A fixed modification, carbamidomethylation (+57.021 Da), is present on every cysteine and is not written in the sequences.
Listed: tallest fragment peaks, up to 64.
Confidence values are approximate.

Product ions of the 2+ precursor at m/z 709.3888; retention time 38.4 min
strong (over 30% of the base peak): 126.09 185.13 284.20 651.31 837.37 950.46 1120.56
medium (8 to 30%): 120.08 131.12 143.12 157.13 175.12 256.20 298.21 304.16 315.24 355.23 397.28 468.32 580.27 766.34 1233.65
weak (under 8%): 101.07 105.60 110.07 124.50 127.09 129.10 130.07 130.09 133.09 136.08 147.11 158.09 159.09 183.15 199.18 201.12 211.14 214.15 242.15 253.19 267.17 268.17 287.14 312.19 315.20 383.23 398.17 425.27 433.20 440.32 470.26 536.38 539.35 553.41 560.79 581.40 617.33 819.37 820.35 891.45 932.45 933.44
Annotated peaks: 120.08 immonium F, 126.09 immonium K(ac)-NH3, 143.12 immonium K(ac), 157.13 a2, 158.09 y1-NH3, 175.12 y1, 185.13 b2, 256.20 internal-LK[+42.0106]-CO, 284.20 internal-LK[+42.0106], 287.14 y2-NH3, 298.21 b3, 304.16 y2, 355.23 internal-K[+42.0106]IA, 397.28 internal-LLK[+42.0106], 433.20 y3, 440.32 a4, 468.32 b4, 470.26 internal-K[+42.0106]IAD, 553.41 a5, 560.79 y9²⁺, 580.27 y4, 581.40 b5, 617.33 y10²⁺, 651.31 y5, 766.34 y6, 819.37 y7-H2O, 837.37 y7, 932.45 y8-H2O, 933.44 y8-NH3, 950.46 y8, 1120.56 y9, 1233.65 y10
Ranking:
1. ALLK[+42.0106]IADAFEER	firm
Molecular formula: C64H104N16O20
Error: +1.2 ppm
Share of listed intensity explained: 86%
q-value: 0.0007
Taxon: Streptomyces coelicolor
Precursor neutral mass: 1416.763 Da

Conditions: The sample analysed here came from Streptomyces coelicolor. The sample: strain: M145; material: mycelium cells; medium: TSB with 50 mM glucose; time: log phase, 2 days. Digestion: trypsin. Instrument = Q Exactive HF-X; fragmentation = HCD.